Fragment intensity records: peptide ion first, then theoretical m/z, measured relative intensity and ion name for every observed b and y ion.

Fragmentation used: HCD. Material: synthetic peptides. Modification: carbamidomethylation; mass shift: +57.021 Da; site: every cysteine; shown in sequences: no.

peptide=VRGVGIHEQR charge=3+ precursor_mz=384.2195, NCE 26
175.119 9 y1
285.143 100 y4++
303.178 32 y2
360.219 22 b7++
424.741 12 b8++
432.220 62 y3
448.241 7 y8++
469.288 40 b5
569.279 31 y4
582.372 74 b6

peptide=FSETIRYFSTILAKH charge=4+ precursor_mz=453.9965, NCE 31
156.077 100 y1
234.650 12 y4++
235.108 9 b2
284.172 14 y2
291.192 6 y5++
355.209 25 y3
385.232 6 y7++
468.293 57 y4
555.970 8 y14+++
581.377 15 y5
674.890 6 y11++
682.425 5 y6
725.414 18 y12++
897.446 7 b7

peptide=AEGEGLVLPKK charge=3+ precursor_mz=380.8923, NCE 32
147.113 13 y1
186.634 3 y3++
201.087 18 b2
243.176 2 y4++
258.108 3 b3
275.208 17 y2
372.261 100 y3
377.763 3 y7++
444.173 1 b5
470.795 1 y9++
485.345 33 y4
557.257 2 b6
584.413 23 y5
697.497 3 y6
754.519 19 y7
883.561 1 y8
940.583 1 y9

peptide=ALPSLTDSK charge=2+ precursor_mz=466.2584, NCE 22
147.113 1 y1
185.128 9 b2
234.145 5 y2
282.181 1 b3
349.172 1 y3
369.213 1 b4
374.198 100 y7++
430.740 1 y8++
450.219 1 y4
563.304 1 y5
650.336 2 y6
747.388 28 y7